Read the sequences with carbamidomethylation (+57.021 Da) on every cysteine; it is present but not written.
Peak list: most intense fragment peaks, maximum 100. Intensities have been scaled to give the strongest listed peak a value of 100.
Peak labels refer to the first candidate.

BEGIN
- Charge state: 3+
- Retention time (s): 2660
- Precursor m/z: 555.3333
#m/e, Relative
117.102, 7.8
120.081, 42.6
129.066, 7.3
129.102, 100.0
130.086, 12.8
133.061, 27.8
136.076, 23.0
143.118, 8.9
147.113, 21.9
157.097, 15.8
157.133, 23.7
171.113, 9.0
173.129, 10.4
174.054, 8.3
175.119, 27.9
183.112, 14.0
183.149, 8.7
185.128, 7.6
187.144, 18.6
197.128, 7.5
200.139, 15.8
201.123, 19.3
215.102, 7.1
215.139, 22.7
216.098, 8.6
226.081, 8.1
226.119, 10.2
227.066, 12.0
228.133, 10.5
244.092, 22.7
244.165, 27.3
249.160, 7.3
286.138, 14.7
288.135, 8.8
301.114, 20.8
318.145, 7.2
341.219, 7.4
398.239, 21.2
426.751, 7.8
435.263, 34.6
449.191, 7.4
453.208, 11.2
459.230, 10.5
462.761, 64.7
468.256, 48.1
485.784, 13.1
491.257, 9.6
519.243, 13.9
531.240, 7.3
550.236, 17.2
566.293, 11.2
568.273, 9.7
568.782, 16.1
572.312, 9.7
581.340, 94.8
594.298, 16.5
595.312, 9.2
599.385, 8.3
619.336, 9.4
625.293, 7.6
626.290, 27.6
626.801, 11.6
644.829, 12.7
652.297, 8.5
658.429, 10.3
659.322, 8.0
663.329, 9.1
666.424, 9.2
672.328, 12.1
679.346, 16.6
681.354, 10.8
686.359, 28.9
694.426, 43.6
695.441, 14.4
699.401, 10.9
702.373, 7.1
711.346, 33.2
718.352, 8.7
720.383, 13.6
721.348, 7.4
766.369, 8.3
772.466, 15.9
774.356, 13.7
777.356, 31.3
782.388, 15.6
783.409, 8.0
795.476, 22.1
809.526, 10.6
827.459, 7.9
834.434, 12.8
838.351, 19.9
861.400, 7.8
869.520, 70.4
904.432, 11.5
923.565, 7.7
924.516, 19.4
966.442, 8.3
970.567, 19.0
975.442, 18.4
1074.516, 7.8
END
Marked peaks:
120.081,b2-NH3^2+
129.102,y1-H2O
130.086,y1-NH3
147.113,y1
226.119,b4-NH3^2+
398.239,b7^2+
426.751,y8-NH3^2+
435.263,y8^2+
468.256,b4
485.784,y9^2+
581.340,b5
658.429,y6
666.424,a6
694.426,b6
772.466,y7
795.476,b7
869.520,y8
970.567,y9
Peptide call: RVPDIITPNGLNVKK (0.99)
Modified residues: none
Precursor mass error: -0.0 ppm
Share of listed intensity explained: 34%
Precursor neutral mass: 1662.978 Da
Residues whose order the peaks leave open: R1-D4, G10-K14
Further peaks fit a co-eluting peptide: VGAFTLVNGDKDEAAR/3 at m/z 554.95, with b2 157.097, y1 175.119, b3 228.133, y8 861.400, y9 975.442, y10 1074.516

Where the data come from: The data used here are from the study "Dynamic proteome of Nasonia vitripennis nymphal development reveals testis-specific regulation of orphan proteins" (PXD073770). The analysed material came from Nasonia vitripennis. The digestion used trypsin. Instrument of acquisition: Q Exactive HF.